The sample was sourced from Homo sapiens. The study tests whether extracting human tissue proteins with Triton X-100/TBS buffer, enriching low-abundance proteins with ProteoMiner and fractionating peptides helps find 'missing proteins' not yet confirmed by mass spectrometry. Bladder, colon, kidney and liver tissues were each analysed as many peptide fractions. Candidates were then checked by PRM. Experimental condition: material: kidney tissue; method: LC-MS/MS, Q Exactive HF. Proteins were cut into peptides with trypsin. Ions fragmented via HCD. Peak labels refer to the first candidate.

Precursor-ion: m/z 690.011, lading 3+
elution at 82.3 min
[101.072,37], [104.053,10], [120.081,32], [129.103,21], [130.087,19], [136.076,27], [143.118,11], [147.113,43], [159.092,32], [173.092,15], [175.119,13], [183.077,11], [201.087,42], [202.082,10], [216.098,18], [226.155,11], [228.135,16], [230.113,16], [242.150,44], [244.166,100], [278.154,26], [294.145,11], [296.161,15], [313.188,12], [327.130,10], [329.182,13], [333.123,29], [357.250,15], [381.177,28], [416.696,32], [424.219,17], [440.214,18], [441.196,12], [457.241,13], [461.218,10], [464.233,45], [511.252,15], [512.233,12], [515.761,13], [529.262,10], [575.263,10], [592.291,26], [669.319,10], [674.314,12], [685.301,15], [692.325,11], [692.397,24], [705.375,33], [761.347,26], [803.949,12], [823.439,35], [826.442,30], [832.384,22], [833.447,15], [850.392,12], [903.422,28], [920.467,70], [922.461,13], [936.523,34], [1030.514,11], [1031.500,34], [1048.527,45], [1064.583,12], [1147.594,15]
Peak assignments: 147.11 (y1) | 278.15 (y2) | 464.23 (y3) | 592.29 (y4) | 705.38 (y5) | 920.47 (y7) | 1048.53 (y8) | 1147.59 (y9) | 230.11 (b2) | 329.18 (b3) | 529.26 (b5) | 692.33 (b6) | 850.39 (b8) | 129.10 (y1-H2O) | 130.09 (y1-NH3) | 575.26 (y4-NH3) | 1030.51 (y8-H2O) | 1031.50 (y8-NH3) | 515.76 (y8-H2O²⁺) | 440.21 (b4-H2O) | 441.20 (b4-NH3) | 511.25 (b5-H2O) | 512.23 (b5-NH3) | 674.31 (b6-H2O) | 761.35 (b7-H2O) | 832.38 (b8-H2O) | 903.42 (b9-H2O) | 101.07 (a1) | 173.09 (internal EA-CO) | 183.08 (internal EA-H2O) | 201.09 (internal EA) | 216.10 (internal QS) | 228.14 (internal VQ) | 242.15 (internal QL) | 457.24 (internal QSQL) | 104.05 (immonium M) | 136.08 (immonium Y) | 159.09 (immonium W)
Top candidate: QTVEAYSAAVQSQLQWMK
Certainty: 99%
Modified residues: none; Share of listed intensity explained: 61%; Bonds covered: 13 of 17; Source protein: Microtubule-actin cross-linking factor 1, isoforms 1/2/3/4/5 (MACF1, Q9UPN3); Protein positions: 755-772; Taxon: Homo sapiens